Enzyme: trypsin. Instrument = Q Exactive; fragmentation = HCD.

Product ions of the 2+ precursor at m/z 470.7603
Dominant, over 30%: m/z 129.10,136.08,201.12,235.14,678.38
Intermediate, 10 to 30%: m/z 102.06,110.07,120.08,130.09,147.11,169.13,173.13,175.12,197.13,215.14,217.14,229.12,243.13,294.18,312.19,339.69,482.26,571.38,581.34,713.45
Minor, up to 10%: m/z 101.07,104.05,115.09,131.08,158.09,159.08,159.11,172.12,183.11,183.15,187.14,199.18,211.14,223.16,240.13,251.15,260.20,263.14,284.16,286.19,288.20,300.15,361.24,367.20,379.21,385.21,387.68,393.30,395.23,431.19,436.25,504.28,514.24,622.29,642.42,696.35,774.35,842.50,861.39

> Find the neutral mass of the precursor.
939.506 Da, found by subtracting 1.00728 from the m/z and multiplying the difference by 2.

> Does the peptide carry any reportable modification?
Nope.

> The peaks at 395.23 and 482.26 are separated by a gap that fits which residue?
Observed 87.03, residue mass 87.03, matched to serine (S).

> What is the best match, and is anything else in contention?
YVPVSTFK (secure, 99%)

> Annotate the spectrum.
147.11: y1+, 294.18: y2+, 395.23: y3+, 482.26: y4+, 678.38: y6+, 339.69: y6++, 263.14: b2+, 129.10: y1-H2O+, 130.09: y1-NH3+, 235.14: a2+, 284.16: PVS internal, 385.21: PVST internal, 120.08: F immonium, 136.08: Y immonium

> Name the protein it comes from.
Large ribosomal subunit protein eL31 (RpL31, Q9V597), residues 105 to 112.

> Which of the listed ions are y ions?
y1, y2, y3, y4 and y6.

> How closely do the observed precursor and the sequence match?
Computed m/z 470.7606, giving -0.6 ppm error.

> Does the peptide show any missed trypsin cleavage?
No, none.